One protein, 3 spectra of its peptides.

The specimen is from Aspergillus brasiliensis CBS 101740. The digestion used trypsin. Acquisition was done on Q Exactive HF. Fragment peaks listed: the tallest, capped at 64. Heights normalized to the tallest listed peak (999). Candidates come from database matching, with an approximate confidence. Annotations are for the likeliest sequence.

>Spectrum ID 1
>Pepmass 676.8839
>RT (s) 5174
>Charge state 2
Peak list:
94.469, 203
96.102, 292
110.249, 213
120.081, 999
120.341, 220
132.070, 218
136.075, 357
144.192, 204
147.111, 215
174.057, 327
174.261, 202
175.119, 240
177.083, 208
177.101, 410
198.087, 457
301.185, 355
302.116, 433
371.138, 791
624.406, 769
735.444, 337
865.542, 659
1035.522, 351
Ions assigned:
* 147.11 = y1
* 301.19 = y3
* 624.41 = y6
* 865.54 = y8
* 174.06 = b1
* 302.12 = b2
* 735.44 = y7-NH3
* 371.14 = b3-H2O
Peptide call: (ac)-MQSVLQPILGPK
Certainty: 0.99
Next best: none

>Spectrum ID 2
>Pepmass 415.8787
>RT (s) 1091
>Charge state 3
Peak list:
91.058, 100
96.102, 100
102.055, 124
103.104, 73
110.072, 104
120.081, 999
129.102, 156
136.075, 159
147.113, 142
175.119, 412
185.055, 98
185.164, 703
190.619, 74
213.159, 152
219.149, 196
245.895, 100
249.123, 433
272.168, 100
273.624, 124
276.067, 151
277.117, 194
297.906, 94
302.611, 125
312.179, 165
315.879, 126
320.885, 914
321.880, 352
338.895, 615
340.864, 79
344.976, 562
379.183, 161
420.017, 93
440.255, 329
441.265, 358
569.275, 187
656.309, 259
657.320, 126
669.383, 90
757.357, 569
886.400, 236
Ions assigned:
* 175.12 = y1
* 312.18 = y2
* 569.28 = y4
* 656.31 = y5
* 757.36 = y6
* 379.18 = y6^2+
* 886.40 = y7
* 213.16 = b2
* 185.16 = a2
* 102.06 = imm(E)
* 110.07 = imm(H)
* 120.08 = imm(F)
Peptide call: IVFETSEQHR
Certainty: 0.99
Next best: none

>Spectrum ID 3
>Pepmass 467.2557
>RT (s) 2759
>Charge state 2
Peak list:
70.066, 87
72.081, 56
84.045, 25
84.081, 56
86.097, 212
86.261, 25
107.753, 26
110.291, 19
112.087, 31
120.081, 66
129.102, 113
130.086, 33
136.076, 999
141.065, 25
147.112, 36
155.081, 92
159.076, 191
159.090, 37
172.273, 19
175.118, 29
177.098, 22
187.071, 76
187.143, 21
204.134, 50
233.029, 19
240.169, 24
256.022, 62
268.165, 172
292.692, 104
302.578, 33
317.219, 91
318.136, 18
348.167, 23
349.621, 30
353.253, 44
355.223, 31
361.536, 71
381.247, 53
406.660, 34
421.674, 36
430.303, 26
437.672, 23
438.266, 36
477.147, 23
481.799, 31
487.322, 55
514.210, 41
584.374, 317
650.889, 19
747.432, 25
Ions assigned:
* 147.11 = y1
* 204.13 = y2
* 317.22 = y3
* 430.30 = y4
* 487.32 = y5
* 584.37 = y6
* 292.69 = y6^2+
* 747.43 = y7
* 187.07 = b2
* 129.10 = y1-H2O
* 130.09 = y1-NH3
* 159.08 = a2
* 155.08 = PG internal
* 268.17 = PGL internal
* 381.25 = PGLL internal
* 70.07 = imm(P)
* 84.08 = imm(K-NH3)
* 86.10 = imm(L/I)
* 136.08 = imm(Y)
Peptide call: DAYPGLLGK
Certainty: 0.99
Next best: none

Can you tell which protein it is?
Short-chain dehydrogenase (ASPBRDRAFT_163630, A0A1L9U3Z2).

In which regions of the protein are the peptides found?
MQSVLQPILGPK (1-12), IVFETSEQHR (158-167), DAYPGLLGK (239-247).

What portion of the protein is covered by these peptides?
Residues covered: 31; residues in the protein: 332; coverage: 9%.